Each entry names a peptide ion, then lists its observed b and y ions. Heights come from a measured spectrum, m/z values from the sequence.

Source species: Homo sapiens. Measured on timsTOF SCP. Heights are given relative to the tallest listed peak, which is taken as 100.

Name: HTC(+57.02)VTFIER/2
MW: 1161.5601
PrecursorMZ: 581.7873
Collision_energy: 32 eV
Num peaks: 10
239.114 79 b2
304.162 65 y2
498.213 66 b4
564.314 82 y4
599.261 100 b5
665.362 97 y5
746.329 32 b6
764.430 58 y6
924.461 76 y7
1025.508 67 y8

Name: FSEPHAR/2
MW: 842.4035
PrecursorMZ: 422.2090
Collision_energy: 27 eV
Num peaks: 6
235.108 20 b2
246.156 12 y2
383.215 26 y3
480.268 100 y4
609.310 27 y5
696.342 22 y6

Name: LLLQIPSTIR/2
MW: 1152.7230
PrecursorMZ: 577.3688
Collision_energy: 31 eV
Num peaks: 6
340.259 69 b3
573.336 28 y5
581.402 100 b5
686.420 51 y6
814.478 36 y7
927.562 58 y8

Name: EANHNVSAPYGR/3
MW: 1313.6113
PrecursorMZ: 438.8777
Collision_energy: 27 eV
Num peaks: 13
232.140 42 y2
246.632 42 y4++
395.204 46 y3
452.189 39 b4
492.257 100 y4
563.294 47 y5
566.232 34 b5
650.326 50 y6
665.300 43 b6
749.394 31 y7
752.332 41 b7
823.369 25 b8
863.437 31 y8

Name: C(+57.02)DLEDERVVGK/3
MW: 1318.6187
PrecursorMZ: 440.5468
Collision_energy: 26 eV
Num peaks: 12
276.065 55 b2
344.211 86 y6++
389.149 91 b3
401.725 41 y7++
402.271 29 y4
459.685 100 b7++
466.246 83 y8++
522.788 37 y9++
580.301 35 y10++
802.442 36 y7
931.484 35 y8
1017.431 39 b8

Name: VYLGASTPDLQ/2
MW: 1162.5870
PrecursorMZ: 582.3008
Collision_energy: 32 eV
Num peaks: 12
260.160 100 y2
263.139 73 b2
376.223 42 b3
433.245 76 b4
472.240 78 y4
504.282 20 b5
573.288 81 y5
692.361 90 b7
901.463 49 y9
904.441 42 b9
1017.525 11 b10
1064.526 29 y10